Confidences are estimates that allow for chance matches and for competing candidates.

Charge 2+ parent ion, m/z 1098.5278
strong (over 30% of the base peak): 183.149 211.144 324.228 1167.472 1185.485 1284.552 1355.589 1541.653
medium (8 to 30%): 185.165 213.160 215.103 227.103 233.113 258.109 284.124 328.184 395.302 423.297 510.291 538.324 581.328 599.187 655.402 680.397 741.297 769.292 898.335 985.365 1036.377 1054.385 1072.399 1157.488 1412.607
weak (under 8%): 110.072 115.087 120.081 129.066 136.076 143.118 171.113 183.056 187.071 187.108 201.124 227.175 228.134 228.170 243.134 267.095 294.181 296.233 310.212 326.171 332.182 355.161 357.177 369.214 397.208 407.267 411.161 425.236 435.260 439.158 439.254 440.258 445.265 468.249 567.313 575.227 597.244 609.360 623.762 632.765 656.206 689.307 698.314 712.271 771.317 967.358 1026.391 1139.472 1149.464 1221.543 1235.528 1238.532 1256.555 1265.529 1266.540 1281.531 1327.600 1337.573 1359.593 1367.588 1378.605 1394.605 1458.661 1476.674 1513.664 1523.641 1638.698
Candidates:
  GEDHC[Carbamidomethyl]GIESSIVAGEPLLVDV, probability 0.99
Modified residues: carbamidomethylation on C5
Calculated mass: 2195.0416 Da
Error: -0.3 ppm
Backbone bonds with an ion: 17 of 20
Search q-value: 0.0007
Annotation:
m/z 324.228: internal PLL
m/z 1284.552: b12
m/z 1541.653: b15
m/z 1167.472: b11-H2O
m/z 1355.589: b13
m/z 1185.485: b11
m/z 538.324: internal PLLVD
m/z 655.402: y6
m/z 769.292: b7
m/z 898.335: b8
m/z 1054.385: b10-H2O
m/z 423.297: internal PLLV
m/z 1072.399: b10
m/z 233.113: y2
m/z 284.124: internal GEP
m/z 1412.607: b14
m/z 328.184: internal LVD
m/z 1157.488: a11
m/z 985.365: b9
m/z 215.103: y2-H2O
m/z 599.187: b5
m/z 741.297: a7
m/z 258.109: internal AGE
m/z 656.206: b6
m/z 187.071: b2
m/z 355.161: internal AGEP
m/z 357.177: internal VAGE
m/z 1523.641: b15-H2O
m/z 967.358: b9-H2O
m/z 397.208: internal GEPL
m/z 1266.540: b12-H2O
m/z 439.158: b4
m/z 1513.664: a15
m/z 1256.555: a12
m/z 228.134: internal VAG
m/z 445.265: y4
m/z 110.072: imm. H
m/z 332.182: y3
m/z 1394.605: b14-H2O
m/z 411.161: a4
m/z 1327.600: a13
m/z 1638.698: b16
m/z 1337.573: b13-H2O

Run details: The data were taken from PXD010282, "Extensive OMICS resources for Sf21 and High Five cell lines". Species listed for the study: Spodoptera frugiperda and Trichoplusia ni. Recorded for this sample: strain: Sf21; material: cells; extract: tryptic peptides, high pH reversed-phase prefractionated; method: MaxQuant Andromeda peak list, HCD FTMS. The sample was digested using trypsin. The peak lists were processed by MaxQuant, which moves fragments of known charge to their 1+ m/z.